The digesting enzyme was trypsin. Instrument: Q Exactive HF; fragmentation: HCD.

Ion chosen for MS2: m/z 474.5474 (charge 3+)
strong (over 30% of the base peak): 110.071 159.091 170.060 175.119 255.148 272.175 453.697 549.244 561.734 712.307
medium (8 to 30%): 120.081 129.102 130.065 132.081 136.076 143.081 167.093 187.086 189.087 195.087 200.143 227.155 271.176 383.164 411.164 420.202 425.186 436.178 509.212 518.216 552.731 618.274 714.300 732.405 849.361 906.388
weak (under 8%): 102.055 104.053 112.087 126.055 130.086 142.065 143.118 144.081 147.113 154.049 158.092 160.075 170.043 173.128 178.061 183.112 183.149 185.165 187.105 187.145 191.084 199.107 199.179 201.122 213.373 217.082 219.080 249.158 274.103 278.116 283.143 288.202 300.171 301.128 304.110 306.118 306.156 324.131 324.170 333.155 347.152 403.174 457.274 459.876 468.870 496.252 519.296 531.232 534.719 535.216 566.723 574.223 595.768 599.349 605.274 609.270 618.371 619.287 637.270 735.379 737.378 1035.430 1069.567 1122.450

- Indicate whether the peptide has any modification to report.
  None to report.

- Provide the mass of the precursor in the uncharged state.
  Take the m/z, subtract 1.00728, multiply what remains by 3, and you get 1420.620 Da.

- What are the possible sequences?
  WLSEGHYENMR
Certainty: 99%

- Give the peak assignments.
  175.119: y1 | 306.156: y2 | 420.202: y3 | 549.244: y4 | 712.307: y5 | 849.361: y6 | 425.186: y6(2+) | 906.388: y7 | 453.697: y7(2+) | 1035.430: y8 | 518.216: y8(2+) | 561.734: y9(2+) | 618.274: y10(2+) | 300.171: b2 | 158.092: y1-NH3 | 403.174: y3-NH3 | 531.232: y4-H2O | 509.212: y8-H2O(2+) | 552.731: y9-H2O(2+) | 609.270: y10-H2O(2+) | 272.175: a2 | 468.870: p-NH3(3+) | 167.093: internal GH-CO | 173.128: internal LS-CO | 183.112: internal LS-H2O | 189.087: internal SE-CO | 195.087: internal GH | 201.122: internal LS | 217.082: internal SE | 274.103: internal SEG | 301.128: internal HY | 306.118: internal EGH-H2O | 324.131: internal EGH | 411.164: internal SEGH | 102.055: immonium E | 104.053: immonium M | 110.071: immonium H | 112.087: immonium R-NH3 | 136.076: immonium Y | 159.091: immonium W

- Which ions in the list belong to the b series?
  b2.

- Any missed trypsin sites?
  None.

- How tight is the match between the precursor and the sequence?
  The mass error is +0.7 ppm, as the calculated m/z is 474.5471.

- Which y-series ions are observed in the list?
  y1, y2, y3, y4, y5, y6, y7, y8, y9 and y10.